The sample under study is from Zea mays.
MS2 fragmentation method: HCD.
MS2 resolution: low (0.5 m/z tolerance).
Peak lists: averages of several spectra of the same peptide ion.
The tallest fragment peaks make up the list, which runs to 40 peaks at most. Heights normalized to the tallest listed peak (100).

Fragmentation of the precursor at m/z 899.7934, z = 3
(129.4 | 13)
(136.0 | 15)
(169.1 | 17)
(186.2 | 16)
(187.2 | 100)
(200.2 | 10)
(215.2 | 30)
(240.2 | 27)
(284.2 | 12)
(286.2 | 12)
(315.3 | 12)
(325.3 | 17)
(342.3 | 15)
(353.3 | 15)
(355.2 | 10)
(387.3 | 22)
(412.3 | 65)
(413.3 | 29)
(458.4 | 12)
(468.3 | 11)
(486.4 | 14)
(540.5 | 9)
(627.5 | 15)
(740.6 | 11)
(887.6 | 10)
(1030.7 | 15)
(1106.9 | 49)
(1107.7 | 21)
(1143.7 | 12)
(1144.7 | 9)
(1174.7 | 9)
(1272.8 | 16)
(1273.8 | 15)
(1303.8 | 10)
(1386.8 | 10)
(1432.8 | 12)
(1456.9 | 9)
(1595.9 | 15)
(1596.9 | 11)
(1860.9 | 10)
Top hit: TLGDVPAAITYYEESAEFLSKPPAK (confident)
PTMs: none; Molecular formula: C124H189N27O40; Calculated monoisotopic mass: 2696.3585 Da; Share of listed intensity explained: 61%; Backbone bonds with an ion: 13 of 24; Stretches of unproven order: T1-L2, G3-D4, P6-Y11, S15-E17, P23-K25
Fragment matches: 136.0: imm(Y), 187.2: a2, 200.2: y2-H2O, 215.2: b2, 315.3: y3, 387.3: b4, 412.3: y4, 458.4: a5, 468.3: b5-H2O, 486.4: b5, 540.5: y5, 627.5: y6, 740.6: y7, 887.6: y8, 1106.9: y20²⁺, 1143.7: b21²⁺, 1174.7: y11, 1303.8: y12, 1432.8: y13, 1595.9: y14, 1596.9: y14 M+1